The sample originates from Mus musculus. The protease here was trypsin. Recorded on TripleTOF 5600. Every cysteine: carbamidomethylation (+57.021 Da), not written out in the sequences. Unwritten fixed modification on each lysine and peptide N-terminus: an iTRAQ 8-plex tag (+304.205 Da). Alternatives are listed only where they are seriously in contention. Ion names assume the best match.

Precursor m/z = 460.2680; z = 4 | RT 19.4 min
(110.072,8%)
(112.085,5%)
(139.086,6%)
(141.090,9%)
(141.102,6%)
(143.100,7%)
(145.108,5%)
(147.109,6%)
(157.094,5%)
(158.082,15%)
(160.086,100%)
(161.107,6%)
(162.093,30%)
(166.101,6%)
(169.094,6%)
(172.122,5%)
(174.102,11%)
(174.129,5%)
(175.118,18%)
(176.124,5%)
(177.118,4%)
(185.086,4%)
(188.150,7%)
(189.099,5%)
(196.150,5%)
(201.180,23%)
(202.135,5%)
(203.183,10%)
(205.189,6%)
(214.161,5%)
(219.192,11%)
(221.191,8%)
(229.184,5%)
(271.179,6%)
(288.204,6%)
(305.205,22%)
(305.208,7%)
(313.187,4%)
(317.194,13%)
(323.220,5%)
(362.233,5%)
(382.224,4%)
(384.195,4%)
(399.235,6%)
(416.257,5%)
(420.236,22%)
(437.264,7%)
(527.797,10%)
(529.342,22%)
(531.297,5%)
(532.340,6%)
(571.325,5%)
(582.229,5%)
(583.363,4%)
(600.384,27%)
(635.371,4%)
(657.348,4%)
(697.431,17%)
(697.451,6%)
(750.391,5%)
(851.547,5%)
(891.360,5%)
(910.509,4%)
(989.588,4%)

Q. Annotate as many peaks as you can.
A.
ion	m/z
y1	175.118
y2	288.204
y3	416.257
y4	529.342
y5	600.384
y6	697.431
b1	420.236
b4++	527.797
b5++	571.325
y2-NH3	271.179
y3-NH3	399.235
y5-NH3	583.363
internal-AIQ	313.187
immonium R-NH3	112.085
cleaved tag	305.208

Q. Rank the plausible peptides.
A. DKSDSPAIQLR, probability 0.99

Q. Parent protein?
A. Paired amphipathic helix protein Sin3a (Sin3a, Q60520), residues 937 to 947.

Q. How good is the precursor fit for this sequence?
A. The expected m/z is 460.2702, making the error -4.9 ppm.